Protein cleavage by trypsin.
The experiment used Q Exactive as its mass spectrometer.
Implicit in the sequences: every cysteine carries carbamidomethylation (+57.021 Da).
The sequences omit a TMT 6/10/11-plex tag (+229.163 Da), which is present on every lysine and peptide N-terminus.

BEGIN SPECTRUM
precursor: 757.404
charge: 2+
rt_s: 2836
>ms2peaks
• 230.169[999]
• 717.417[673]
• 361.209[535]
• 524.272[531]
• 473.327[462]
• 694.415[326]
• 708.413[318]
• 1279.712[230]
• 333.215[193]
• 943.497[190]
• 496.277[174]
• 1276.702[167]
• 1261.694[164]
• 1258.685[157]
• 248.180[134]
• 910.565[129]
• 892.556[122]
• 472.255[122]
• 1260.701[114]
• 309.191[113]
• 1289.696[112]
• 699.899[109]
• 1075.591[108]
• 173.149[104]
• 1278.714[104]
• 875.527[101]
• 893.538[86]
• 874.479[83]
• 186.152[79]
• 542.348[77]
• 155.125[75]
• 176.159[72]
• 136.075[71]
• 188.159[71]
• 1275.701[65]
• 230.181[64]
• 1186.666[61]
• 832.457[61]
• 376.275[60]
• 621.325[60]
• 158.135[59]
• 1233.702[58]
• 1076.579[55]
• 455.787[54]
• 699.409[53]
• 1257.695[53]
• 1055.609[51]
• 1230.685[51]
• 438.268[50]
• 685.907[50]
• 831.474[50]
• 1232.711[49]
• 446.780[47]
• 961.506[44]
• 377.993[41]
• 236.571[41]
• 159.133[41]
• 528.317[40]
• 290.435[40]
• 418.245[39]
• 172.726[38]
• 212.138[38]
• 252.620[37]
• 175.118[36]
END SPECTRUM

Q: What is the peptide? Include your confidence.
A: MYPPRS(ph)PK, probability 99%

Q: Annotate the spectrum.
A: Imm-Y = 136.075, whole tag = 230.169, a1 = 333.215, b1 = 361.209, y1 = 376.275, y6-H3PO4 2+ = 446.780, b6-H3PO4 2+ = 472.255, y2 = 473.327, a2 = 496.277, b2 = 524.272, y7-H3PO4 2+ = 528.317, y3-H3PO4 = 542.348, b3 = 621.325, p-H3PO4 2+ = 708.413, b5 = 874.479, y6-H3PO4 = 892.556, b6-H3PO4 = 943.497, y7-H3PO4 = 1055.609

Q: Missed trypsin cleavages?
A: 1, located after R5.

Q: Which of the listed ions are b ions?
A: b1, b2, b3 and b5.

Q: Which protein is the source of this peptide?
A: Ataxin-2-like protein (ATXN2L, Q8WWM7), residues 444 to 451.

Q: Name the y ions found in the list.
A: y1 and y2.